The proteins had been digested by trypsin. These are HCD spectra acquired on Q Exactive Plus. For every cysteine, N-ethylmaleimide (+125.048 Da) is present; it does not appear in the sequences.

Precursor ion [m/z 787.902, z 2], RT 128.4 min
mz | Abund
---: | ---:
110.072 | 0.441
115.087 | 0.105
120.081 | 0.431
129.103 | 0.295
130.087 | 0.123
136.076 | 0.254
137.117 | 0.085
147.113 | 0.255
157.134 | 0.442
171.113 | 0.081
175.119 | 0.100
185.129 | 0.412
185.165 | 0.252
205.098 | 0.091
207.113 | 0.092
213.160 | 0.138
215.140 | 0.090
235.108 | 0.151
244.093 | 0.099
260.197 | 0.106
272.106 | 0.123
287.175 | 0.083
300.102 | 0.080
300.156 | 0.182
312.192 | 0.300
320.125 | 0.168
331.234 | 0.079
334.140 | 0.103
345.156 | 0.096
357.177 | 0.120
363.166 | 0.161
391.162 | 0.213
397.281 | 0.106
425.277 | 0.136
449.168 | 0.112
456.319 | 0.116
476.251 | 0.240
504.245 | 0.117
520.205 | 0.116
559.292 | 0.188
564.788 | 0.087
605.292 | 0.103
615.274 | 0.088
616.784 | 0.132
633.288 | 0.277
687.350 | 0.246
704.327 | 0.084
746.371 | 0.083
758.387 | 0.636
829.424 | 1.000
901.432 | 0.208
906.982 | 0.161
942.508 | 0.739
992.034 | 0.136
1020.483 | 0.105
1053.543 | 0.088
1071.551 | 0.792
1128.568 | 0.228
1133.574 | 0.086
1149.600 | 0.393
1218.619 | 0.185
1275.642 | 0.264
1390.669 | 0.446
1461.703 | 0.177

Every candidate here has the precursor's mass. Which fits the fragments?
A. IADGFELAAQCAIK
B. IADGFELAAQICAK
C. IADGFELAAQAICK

A: IADGFELAAQCAIK. b and y ions matched: 19 for A, 17 for B and 17 for C.

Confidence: very strong, 99%
Marked peaks: y7 at 829.424, y9 at 1071.551, y8 at 942.508, y6 at 758.387, y12 at 1390.669, a2 at 157.134, immonium F at 120.081, b2 at 185.129, y1-H2O at 129.103, b6 at 633.288, y11 at 1275.642, y1 at 147.113, y5 at 687.350, a5 at 476.251, int(ADGF) at 391.162, y4 at 559.292, y10 at 1218.619, b3 at 300.156, y13 at 1461.703, int(DGF) at 320.125, y1-NH3 at 130.087, int(CA-CO) at 272.106, b4 at 357.177, b5 at 504.245, int(DGFE) at 449.168, y2 at 260.197, a6 at 605.292, int(GFE) at 334.140, int(ADG) at 244.093, int(GF) at 205.098, y9-H2O at 1053.543, b6-H2O at 615.274, b7 at 746.371, int(CA) at 300.102, y3 at 331.234